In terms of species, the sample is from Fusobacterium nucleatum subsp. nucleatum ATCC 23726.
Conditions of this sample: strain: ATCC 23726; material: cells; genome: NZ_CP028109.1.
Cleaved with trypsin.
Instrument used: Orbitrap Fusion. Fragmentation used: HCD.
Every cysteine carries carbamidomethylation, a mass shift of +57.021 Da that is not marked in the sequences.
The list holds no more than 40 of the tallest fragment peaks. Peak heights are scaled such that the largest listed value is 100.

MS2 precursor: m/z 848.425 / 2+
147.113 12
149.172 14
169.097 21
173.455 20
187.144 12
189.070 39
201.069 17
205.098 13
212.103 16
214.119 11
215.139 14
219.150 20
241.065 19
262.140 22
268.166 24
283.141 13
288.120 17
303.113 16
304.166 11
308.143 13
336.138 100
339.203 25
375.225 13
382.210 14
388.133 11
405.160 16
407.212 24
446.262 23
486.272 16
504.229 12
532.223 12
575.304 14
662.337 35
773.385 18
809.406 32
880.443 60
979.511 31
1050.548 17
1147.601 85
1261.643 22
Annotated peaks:
147.113: y1
262.140: y2
375.225: y3
446.262: y4
575.304: y5
662.337: y6
809.406: y7
880.443: y8
979.511: y9
1050.548: y10
1147.601: y11
1261.643: y12
189.070: b2
336.138: b3
532.223: b5-NH3
308.143: a3
169.097: int. PA
205.098: int. GF
212.103: int. NP
214.119: int. VN
268.166: int. PAV
283.141: int. NPA
288.120: int. SEA
304.166: int. GFV
339.203: int. PAVA
382.210: int. VNPA
486.272: int. PAVAF
Peptide candidates:
#1 MGFVNPAVAFSEALDK - 0.99
Mods: none
Backbone bonds with an ion: 14 of 15
Organism: Fusobacterium nucleatum
Precursor neutral mass: 1694.835 Da